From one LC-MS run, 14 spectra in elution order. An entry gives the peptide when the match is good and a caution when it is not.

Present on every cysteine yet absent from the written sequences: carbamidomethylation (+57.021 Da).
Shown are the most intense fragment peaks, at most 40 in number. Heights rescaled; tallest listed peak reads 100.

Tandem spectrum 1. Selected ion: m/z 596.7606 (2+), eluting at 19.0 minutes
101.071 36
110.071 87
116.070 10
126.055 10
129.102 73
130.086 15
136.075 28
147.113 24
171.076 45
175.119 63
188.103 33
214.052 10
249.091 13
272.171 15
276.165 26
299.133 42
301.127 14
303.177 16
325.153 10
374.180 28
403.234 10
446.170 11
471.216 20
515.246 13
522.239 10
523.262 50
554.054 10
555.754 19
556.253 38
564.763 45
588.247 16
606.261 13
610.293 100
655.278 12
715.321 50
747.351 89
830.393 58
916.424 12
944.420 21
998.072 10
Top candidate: (fo)-AAQM(ox)HSGYQR - 90%
Taxon: Homo sapiens
Stretches of unproven order: A1-A2, G7-Y8
Peaks accounted for: 175.12 -> y(1); 303.18 -> y(2); 523.26 -> y(4); 610.29 -> y(5); 747.35 -> y(6); 374.18 -> y(6)++; 171.08 -> b(2); 299.13 -> b(3); 446.17 -> b(4); 830.39 -> y(7)-CH4SO; 606.26 -> b(6)-CH4SO; 564.76 -> parent-CH4SO++; 588.25 -> parent-NH3++; 101.07 -> imm. Q; 110.07 -> imm. H; 136.08 -> imm. Y

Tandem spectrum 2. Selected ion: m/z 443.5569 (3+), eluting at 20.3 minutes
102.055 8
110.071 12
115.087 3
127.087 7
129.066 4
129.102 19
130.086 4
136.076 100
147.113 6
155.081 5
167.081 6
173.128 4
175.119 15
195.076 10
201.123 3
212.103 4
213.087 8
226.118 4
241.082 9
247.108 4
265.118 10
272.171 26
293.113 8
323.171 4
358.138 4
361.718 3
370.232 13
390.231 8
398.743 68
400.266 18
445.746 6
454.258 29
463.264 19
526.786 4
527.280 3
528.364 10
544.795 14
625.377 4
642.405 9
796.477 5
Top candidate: EE(-h2o)YEGPNKKPR - 45% or E(-h2o)EYEGPNKKPR - 45%
Localization is not certain.
Taxon: Homo sapiens
Peaks accounted for (first sequence): 175.12 -> y(1); 272.17 -> y(2); 400.27 -> y(3); 528.36 -> y(4); 642.41 -> y(5); 370.23 -> y(6)++; 796.48 -> y(7); 398.74 -> y(7)++; 463.26 -> y(8)++; 544.80 -> y(9)++; 241.08 -> b(2); 625.38 -> y(5)-NH3; 361.72 -> y(6)-NH3++; 390.23 -> y(7)-NH3++; 454.26 -> y(8)-H2O++; 102.06 -> a(1); 213.09 -> a(2); 127.09 -> internal GP-CO; 155.08 -> internal GP; 212.10 -> internal PN; 265.12 -> internal YE-CO; 293.11 -> internal YE; 136.08 -> imm. Y

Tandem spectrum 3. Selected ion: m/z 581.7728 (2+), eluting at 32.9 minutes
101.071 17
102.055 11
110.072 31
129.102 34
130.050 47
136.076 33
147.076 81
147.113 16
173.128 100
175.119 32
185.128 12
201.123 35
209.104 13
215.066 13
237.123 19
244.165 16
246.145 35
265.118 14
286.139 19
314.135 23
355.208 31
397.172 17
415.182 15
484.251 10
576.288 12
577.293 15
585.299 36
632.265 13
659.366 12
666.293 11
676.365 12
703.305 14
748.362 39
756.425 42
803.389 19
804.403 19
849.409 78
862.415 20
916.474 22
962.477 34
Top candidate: (fo)-DAVTYTEHAK - 80%
Peaks accounted for: 147.11 -> y(1); 355.21 -> y(3); 484.25 -> y(4); 585.30 -> y(5); 748.36 -> y(6); 849.41 -> y(7); 215.07 -> b(2); 314.14 -> b(3); 415.18 -> b(4); 129.10 -> y(1)-H2O; 201.12 -> y(2)-NH3; 397.17 -> b(4)-H2O; 286.14 -> a(3); 102.06 -> imm. E; 110.07 -> imm. H; 136.08 -> imm. Y

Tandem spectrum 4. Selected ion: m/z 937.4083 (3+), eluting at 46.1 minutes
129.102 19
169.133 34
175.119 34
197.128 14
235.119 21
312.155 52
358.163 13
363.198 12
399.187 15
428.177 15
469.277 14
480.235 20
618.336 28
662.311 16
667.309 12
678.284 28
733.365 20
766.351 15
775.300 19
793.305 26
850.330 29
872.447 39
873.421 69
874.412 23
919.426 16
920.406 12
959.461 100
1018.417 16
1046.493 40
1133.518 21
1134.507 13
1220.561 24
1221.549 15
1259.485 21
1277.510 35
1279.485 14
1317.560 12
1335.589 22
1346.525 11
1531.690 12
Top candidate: HPGDEAAN(deam)GPASGDPVDSSSPEDACIVR via the M+2 peak - 90%
Taxon: Homo sapiens
Stretches of unproven order: H1-P2, G3-A7, P10-A11, S12-D14, P15-V16, P21-E22, A24-V27
Peaks accounted for: 175.12 -> y(1); 618.34 -> y(5); 733.37 -> y(6); 959.46 -> y(8); 480.24 -> y(8)++; 1046.49 -> y(9); 1133.52 -> y(10); 1220.56 -> y(11); 1335.59 -> y(12); 1531.69 -> y(14); 766.35 -> y(14)++; 235.12 -> b(2); 678.28 -> b(7); 793.31 -> b(8); 850.33 -> b(9); 1018.42 -> b(11); 1277.51 -> b(14); 1317.56 -> b(27)++; 775.30 -> b(8)-H2O; 1259.49 -> b(14)-H2O; 169.13 -> internal PV-CO; 197.13 -> internal PV; 312.16 -> internal DPV; 399.19 -> internal PVDS; 428.18 -> internal PASGD

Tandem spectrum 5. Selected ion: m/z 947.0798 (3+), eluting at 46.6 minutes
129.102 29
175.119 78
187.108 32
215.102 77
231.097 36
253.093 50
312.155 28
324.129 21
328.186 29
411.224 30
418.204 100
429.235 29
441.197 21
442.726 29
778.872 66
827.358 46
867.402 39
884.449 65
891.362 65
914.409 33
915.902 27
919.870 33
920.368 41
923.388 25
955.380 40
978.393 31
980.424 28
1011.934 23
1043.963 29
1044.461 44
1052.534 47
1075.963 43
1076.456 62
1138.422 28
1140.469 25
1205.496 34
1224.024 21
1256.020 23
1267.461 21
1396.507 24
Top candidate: VDLTEEGALAGQEKEECSPNM(ox)DAGDR via the M+2 peak - 99%
Taxon: Homo sapiens
Stretches of unproven order: V1-D2, G7-A8, G11-K14, P19-D22, A23-D25
Peaks accounted for: 175.12 -> y(1); 418.20 -> y(4); 891.36 -> y(8); 978.39 -> y(9); 1138.42 -> y(10); 1267.46 -> y(11); 1396.51 -> y(12); 919.87 -> y(16)++; 955.38 -> y(17)++; 1011.93 -> y(18)++; 1075.96 -> y(20)++; 1140.47 -> y(21)++; 215.10 -> b(2); 328.19 -> b(3); 429.24 -> b(4); 827.36 -> y(8)-CH4SO; 923.39 -> y(17)-CH4SO++; 1043.96 -> y(20)-CH4SO++; 411.22 -> b(4)-H2O; 187.11 -> a(2); 231.10 -> internal TE; 920.37 -> y(16)++ isotope; 1044.46 -> y(20)-CH4SO++ isotope; 1076.46 -> y(20)++ isotope

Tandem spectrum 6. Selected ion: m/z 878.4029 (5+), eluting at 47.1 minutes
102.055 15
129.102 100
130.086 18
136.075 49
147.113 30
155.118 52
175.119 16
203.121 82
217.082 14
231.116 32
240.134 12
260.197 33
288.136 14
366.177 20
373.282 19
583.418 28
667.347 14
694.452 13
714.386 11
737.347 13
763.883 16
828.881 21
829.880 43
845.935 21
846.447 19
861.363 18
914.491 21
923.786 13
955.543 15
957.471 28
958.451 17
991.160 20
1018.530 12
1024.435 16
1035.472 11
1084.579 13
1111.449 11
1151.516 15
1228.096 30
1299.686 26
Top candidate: VMEEKDEYSSSETTGEKPEQNDDDTIKSQEEDQPIIIK via the M+3 peak - 65% or VMEEKDEYSSSETTGEKPEQN(deam)DDDTIKSQEEDQPIIIK via the M+2 peak - 15%
A deamidated peptide is hard to tell from a heavier isotope of the unmodified one.
Taxon: Homo sapiens
Peaks accounted for (first sequence): 147.11 -> y(1); 260.20 -> y(2); 373.28 -> y(3); 583.42 -> y(5); 955.54 -> y(8); 1084.58 -> y(9); 1299.69 -> y(11); 714.39 -> y(12)++; 1228.10 -> y(21)++; 923.79 -> y(24)+++; 957.47 -> y(25)+++; 991.16 -> y(26)+++; 231.12 -> b(2); 861.36 -> b(7); 1024.44 -> b(8); 1111.45 -> b(9); 129.10 -> y(1)-H2O; 130.09 -> y(1)-NH3; 694.45 -> y(6)-NH3; 203.12 -> a(2); 217.08 -> internal SE; 102.06 -> imm. E; 136.08 -> imm. Y

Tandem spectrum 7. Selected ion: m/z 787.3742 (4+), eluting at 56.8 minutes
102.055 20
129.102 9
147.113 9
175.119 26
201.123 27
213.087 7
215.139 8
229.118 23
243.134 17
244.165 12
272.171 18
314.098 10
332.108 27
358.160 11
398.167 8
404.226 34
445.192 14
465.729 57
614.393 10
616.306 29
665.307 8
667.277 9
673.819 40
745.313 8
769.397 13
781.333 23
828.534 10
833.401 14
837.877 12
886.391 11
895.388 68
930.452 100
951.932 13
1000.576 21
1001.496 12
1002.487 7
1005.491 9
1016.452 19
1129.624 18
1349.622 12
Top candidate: ERENSESKEEDVEIDIELAPGDQTSTPK via the M+1 peak - 90%
Taxon: Homo sapiens
Stretches of unproven order: E1-E6, S7-D11, V12-E13, G21-T26
Peaks accounted for: 147.11 -> y(1); 244.17 -> y(2); 833.40 -> y(8); 930.45 -> y(9); 465.73 -> y(9)++; 1001.50 -> y(10); 745.31 -> b(6); 667.28 -> b(11)++; 445.19 -> b(11)+++; 781.33 -> b(13)++; 837.88 -> b(14)++; 895.39 -> b(15)++; 951.93 -> b(16)++; 1016.45 -> b(17)++; 129.10 -> y(1)-H2O; 398.17 -> b(3)-NH3; 886.39 -> b(15)-H2O++; 102.06 -> a(1); 201.12 -> internal VE-CO; 215.14 -> internal EI-CO; 229.12 -> internal VE; 243.13 -> internal EI; 358.16 -> internal EID

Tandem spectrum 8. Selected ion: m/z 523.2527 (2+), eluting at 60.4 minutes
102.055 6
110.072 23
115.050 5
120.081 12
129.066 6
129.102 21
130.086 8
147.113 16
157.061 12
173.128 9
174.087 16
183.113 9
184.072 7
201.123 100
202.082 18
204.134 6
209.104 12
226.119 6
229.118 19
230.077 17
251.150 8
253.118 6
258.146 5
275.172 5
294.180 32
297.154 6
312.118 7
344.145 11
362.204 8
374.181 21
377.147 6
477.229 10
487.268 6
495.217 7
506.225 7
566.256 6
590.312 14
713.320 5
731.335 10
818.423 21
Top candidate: NSIEDIHAF - 99%
Taxon: Homo sapiens
Peptide ends: one end was not made by the enzyme
Stretches of unproven order: N1-S2, E4-D5, H7-F9
Peaks accounted for: 374.18 -> y(3); 487.27 -> y(4); 731.34 -> y(6); 202.08 -> b(2); 713.32 -> y(6)-H2O; 184.07 -> b(2)-H2O; 297.15 -> b(3)-H2O; 174.09 -> a(2); 495.22 -> internal EDIH; 102.06 -> imm. E; 110.07 -> imm. H; 120.08 -> imm. F

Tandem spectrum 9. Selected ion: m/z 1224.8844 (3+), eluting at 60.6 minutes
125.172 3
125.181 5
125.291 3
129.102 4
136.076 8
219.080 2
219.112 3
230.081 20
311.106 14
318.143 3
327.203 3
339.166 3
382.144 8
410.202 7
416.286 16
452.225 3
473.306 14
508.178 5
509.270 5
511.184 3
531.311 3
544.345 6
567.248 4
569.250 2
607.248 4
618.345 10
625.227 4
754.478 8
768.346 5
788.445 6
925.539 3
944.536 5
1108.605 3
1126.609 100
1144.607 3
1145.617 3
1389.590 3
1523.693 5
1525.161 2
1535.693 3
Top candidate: YM(ox)AENPTAGVVQEEEEDN(deam)LEYDSDGNPIAPTKK via the M+2 peak - 55% or YM(ox)AENPTAGVVQ(deam)EEEEDNLEYDSDGNPIAPTKK via the M+2 peak - 15% or YM(ox)AENPTAGVVQEEEEDNLEYDSDGN(deam)PIAPTKK via the M+2 peak - 10% or YM(ox)AENPTAGVVQEEEEDNLEYDSDGNPIAPTKK via the M+3 peak - 10%
A deamidated peptide is hard to tell from a heavier isotope of the unmodified one.
Taxon: Homo sapiens
Peaks accounted for (first sequence): 473.31 -> y(4); 544.35 -> y(5); 754.48 -> y(7); 925.54 -> y(9); 1523.69 -> y(28)++; 311.11 -> b(2); 382.14 -> b(3); 511.18 -> b(4); 625.23 -> b(5); 129.10 -> y(1)-H2O; 318.14 -> b(3)-CH4SO; 1389.59 -> b(13)-NH3; 327.20 -> internal VVQ; 136.08 -> imm. Y

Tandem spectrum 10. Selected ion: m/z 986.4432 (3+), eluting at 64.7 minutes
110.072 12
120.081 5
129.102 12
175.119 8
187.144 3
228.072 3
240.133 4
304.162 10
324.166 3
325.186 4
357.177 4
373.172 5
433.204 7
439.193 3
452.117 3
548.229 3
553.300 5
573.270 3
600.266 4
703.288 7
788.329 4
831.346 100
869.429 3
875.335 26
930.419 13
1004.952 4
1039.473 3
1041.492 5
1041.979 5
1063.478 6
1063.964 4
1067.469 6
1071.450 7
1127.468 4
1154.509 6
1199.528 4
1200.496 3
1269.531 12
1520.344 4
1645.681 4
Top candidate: KEDGSADGDPVQIDFIDSHVPGEDEER via the M+1 peak - 99%
Taxon: Homo sapiens
Stretches of unproven order: K1-D3, G4-D7, G8-D9, P10-V11, I13-I16, P21-E23
Peaks accounted for: 175.12 -> y(1); 304.16 -> y(2); 433.20 -> y(3); 548.23 -> y(4); 831.35 -> y(7); 930.42 -> y(8); 1067.47 -> y(9); 1154.51 -> y(10); 1269.53 -> y(11); 1041.49 -> y(18)++; 373.17 -> b(3); 703.29 -> b(7); 875.34 -> b(9); 1071.45 -> b(11); 1199.53 -> b(12); 600.27 -> b(12)++; 1063.48 -> b(20)++; 240.13 -> b(2)-H2O; 1004.95 -> b(19)-H2O++; 324.17 -> internal SHV; 325.19 -> internal PVQ; 357.18 -> internal QID; 439.19 -> internal DSHV; 553.30 -> internal PVQID; 110.07 -> imm. H; 120.08 -> imm. F

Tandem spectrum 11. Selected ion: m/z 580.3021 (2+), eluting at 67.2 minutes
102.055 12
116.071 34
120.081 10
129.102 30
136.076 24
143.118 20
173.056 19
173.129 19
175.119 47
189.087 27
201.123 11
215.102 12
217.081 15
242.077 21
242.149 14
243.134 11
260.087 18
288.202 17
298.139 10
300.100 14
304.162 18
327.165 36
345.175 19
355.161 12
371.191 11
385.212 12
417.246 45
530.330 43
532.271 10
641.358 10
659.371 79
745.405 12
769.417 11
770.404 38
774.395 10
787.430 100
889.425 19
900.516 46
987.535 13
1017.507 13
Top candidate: GN(deam)SLQEILER - 98%
Taxon: Homo sapiens
Stretches of unproven order: G1-N2
Peaks accounted for: 175.12 -> y(1); 304.16 -> y(2); 417.25 -> y(3); 530.33 -> y(4); 659.37 -> y(5); 787.43 -> y(6); 900.52 -> y(7); 173.06 -> b(2); 260.09 -> b(3); 641.36 -> y(5)-H2O; 769.42 -> y(6)-H2O; 770.40 -> y(6)-NH3; 385.21 -> y(6)-H2O++; 242.08 -> b(3)-H2O; 355.16 -> b(4)-H2O; 173.13 -> internal SL-CO; 201.12 -> internal SL; 242.15 -> internal LQ; 243.13 -> internal EI; 371.19 -> internal LQE; 102.06 -> imm. E

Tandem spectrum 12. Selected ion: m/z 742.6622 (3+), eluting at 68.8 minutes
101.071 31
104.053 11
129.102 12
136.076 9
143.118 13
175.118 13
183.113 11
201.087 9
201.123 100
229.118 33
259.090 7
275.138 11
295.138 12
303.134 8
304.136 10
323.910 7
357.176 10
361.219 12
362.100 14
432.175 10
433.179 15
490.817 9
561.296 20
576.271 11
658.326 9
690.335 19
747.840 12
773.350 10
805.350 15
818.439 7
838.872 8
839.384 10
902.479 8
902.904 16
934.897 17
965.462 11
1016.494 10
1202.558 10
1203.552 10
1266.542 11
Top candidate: DLQGAMDDLDADM(ox)KEAESVR via the M+1 peak - 99%
Taxon: Homo sapiens
Stretches of unproven order: D1-L2, G4-M6, D8-L9, A11-D12, A16-E17, S18-V19
Peaks accounted for: 175.12 -> y(1); 361.22 -> y(3); 561.30 -> y(5); 690.34 -> y(6); 818.44 -> y(7); 965.46 -> y(8); 576.27 -> y(10)++; 1266.54 -> y(11); 747.84 -> y(13)++; 805.35 -> y(14)++; 934.90 -> y(17)++; 229.12 -> b(2); 357.18 -> b(3); 1016.49 -> y(9)-CH4SO; 1202.56 -> y(11)-CH4SO; 773.35 -> y(14)-CH4SO++; 902.90 -> y(17)-CH4SO++; 201.12 -> a(2); 201.09 -> internal EA; 362.10 -> internal MDD; 101.07 -> imm. Q; 104.05 -> imm. M; 1203.55 -> y(11)-CH4SO isotope

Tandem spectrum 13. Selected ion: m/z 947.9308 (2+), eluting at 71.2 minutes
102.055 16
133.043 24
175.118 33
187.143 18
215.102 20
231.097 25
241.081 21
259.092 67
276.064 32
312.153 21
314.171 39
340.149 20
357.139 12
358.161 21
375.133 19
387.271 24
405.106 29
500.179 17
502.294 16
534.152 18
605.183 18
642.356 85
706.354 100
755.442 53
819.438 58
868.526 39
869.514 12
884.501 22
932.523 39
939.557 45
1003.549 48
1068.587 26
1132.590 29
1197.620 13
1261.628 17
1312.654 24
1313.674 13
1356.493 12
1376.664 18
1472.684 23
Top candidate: EEVCDEEALLGM(ox)DLVR via the M+1 peak - 99%
Taxon: Homo sapiens
Stretches of unproven order: G11-M12, L14-V15
Peaks accounted for: 175.12 -> y(1); 387.27 -> y(3); 502.29 -> y(4); 706.35 -> y(6); 819.44 -> y(7); 932.52 -> y(8); 1003.55 -> y(9); 1132.59 -> y(10); 1261.63 -> y(11); 1376.66 -> y(12); 259.09 -> b(2); 358.16 -> b(3); 642.36 -> y(6)-CH4SO; 755.44 -> y(7)-CH4SO; 868.53 -> y(8)-CH4SO; 939.56 -> y(9)-CH4SO; 241.08 -> b(2)-H2O; 340.15 -> b(3)-H2O; 500.18 -> b(4)-H2O; 102.06 -> a(1); 231.10 -> a(2); 276.06 -> internal CD; 314.17 -> internal EAL; 375.13 -> internal VCD; 405.11 -> internal CDE; 534.15 -> internal CDEE; 133.04 -> imm. C(cam)

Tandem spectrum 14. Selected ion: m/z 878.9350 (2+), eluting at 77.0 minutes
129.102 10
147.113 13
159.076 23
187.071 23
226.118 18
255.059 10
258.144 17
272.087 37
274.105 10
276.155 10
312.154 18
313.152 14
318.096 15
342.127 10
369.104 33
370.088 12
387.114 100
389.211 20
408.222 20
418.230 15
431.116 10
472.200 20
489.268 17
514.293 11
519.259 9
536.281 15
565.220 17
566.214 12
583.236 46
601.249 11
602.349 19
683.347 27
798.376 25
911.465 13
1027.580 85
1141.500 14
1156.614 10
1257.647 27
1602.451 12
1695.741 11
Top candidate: (fo)-NEDITEPQSILAAAEK - 65%
Peaks accounted for: 147.11 -> y(1); 276.16 -> y(2); 418.23 -> y(4); 489.27 -> y(5); 602.35 -> y(6); 1027.58 -> y(10); 514.29 -> y(10)++; 1156.61 -> y(11); 272.09 -> b(2); 387.11 -> b(3); 601.25 -> b(5); 129.10 -> y(1)-H2O; 258.14 -> y(2)-H2O; 255.06 -> b(2)-NH3; 369.10 -> b(3)-H2O; 370.09 -> b(3)-NH3; 583.24 -> b(5)-H2O; 226.12 -> internal PQ; 313.15 -> internal PQS

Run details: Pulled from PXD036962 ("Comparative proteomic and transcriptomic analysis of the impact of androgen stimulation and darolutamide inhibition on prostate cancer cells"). This one is from Homo sapiens. Conditions of this sample: strain: VCaP; material: prostate cancer cell line. Protease used: trypsin. Mass spectrometer: Q Exactive Plus. Fragmentation method: HCD.